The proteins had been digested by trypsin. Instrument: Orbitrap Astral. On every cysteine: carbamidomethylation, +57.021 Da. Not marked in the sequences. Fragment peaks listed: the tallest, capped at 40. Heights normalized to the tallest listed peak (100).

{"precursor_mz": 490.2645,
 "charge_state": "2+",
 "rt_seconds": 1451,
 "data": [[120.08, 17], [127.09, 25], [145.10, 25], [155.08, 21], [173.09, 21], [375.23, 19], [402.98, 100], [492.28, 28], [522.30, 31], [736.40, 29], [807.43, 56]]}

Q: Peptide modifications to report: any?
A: Modifications to report: none.

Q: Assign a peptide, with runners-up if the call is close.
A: ATADVFSLR 99%

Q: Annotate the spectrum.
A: 120.08 immonium F | 145.10 a2 | 155.08 b2-H2O | 173.09 b2 | 375.23 y3 | 522.30 y4 | 736.40 y6 | 807.43 y7